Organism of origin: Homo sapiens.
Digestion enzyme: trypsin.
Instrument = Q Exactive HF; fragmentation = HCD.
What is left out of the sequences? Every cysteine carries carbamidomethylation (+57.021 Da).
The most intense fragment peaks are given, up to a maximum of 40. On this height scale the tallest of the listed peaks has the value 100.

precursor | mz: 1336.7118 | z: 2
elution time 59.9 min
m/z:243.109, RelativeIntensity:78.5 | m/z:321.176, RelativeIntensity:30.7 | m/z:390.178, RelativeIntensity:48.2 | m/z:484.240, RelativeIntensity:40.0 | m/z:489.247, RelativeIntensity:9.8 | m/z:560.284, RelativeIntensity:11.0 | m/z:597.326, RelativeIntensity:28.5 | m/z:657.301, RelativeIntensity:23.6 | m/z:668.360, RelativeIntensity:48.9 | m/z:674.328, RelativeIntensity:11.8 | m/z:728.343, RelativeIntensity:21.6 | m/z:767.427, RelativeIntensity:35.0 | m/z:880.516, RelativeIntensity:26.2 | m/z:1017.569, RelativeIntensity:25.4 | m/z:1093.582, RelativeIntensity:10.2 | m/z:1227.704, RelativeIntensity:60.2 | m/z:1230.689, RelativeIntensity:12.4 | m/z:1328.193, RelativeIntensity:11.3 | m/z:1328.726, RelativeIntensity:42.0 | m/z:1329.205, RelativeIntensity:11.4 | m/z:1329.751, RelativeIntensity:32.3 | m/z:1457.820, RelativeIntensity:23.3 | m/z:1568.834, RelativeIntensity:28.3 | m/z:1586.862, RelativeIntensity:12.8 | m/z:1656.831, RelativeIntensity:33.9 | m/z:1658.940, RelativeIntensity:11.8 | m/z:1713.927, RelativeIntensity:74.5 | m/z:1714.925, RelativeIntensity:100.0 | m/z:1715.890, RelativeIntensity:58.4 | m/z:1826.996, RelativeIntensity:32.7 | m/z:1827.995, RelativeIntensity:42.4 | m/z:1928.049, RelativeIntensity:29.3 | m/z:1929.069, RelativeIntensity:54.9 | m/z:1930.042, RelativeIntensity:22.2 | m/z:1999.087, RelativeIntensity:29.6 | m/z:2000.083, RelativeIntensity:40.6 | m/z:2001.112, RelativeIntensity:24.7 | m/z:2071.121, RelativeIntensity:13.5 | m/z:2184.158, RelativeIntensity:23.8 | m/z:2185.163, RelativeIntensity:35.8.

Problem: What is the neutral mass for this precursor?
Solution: That works out to 2671.409 Da: (m/z − 1.00728) × 2.

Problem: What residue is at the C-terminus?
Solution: K (lysine).

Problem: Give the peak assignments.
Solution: 1714.925 = y16 13C, 243.109 = b3, 1713.927 = y16, 1227.704 = y11, 1929.069 = y18 13C, 668.360 = y6, 390.178 = b4, 1827.995 = y17 13C, 2000.083 = y19 13C, 484.240 = y4, 2185.163 = y21 13C, 767.427 = y7, 1826.996 = y17, 321.176 = y3, 1999.087 = y19, 1928.049 = y18, 597.326 = y5, 1568.834 = y14-NH3, 880.516 = y8, 1017.569 = y9, 2184.158 = y21, 657.301 = b7-NH3, 1457.820 = y13, 728.343 = b8-NH3, 674.328 = b7, 1328.193 = precursor-NH3++, 489.247 = b5

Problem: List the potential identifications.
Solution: {"NGAFVNAATLGAQETPLHLVALYSSK": "high, 99%"}